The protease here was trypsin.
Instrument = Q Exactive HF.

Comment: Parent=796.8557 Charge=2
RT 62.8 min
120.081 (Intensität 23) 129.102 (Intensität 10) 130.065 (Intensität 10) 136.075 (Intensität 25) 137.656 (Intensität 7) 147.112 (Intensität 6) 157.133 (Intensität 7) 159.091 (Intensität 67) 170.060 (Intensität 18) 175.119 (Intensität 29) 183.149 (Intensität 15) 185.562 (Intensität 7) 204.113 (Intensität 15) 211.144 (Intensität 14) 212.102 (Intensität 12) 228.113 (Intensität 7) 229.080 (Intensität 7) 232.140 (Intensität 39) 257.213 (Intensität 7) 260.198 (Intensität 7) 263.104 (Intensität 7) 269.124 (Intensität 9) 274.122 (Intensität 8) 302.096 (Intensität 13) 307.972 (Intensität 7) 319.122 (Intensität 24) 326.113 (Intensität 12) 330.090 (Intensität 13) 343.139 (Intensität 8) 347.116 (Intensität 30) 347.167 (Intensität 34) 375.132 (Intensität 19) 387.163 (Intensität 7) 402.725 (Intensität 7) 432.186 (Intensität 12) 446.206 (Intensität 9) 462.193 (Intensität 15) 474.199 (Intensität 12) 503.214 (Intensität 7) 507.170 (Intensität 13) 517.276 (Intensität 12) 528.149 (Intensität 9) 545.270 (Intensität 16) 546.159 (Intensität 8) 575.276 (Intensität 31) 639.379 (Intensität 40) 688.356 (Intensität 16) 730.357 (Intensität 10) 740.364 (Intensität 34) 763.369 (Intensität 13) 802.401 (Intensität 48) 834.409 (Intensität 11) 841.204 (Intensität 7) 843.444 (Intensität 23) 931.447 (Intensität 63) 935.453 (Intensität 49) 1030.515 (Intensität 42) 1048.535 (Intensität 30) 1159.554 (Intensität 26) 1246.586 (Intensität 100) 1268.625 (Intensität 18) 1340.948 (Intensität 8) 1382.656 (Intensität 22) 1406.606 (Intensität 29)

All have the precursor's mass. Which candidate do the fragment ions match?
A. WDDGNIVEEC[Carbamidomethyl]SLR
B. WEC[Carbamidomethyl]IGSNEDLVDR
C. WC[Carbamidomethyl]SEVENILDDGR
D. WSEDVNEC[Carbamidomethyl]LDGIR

The answer is C.

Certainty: near certain
Fragment matches: 159.09 [imm. W] | 175.12 [y1] | 232.14 [y2] | 319.12 [a2] | 347.12 [b2] | 347.17 [y3] | 462.19 [y4] | 575.28 [y5] | 688.36 [y6] | 802.40 [y7] | 931.45 [y8] | 1030.52 [y9] | 1159.55 [y10] | 1246.59 [y11] | 1406.61 [y12]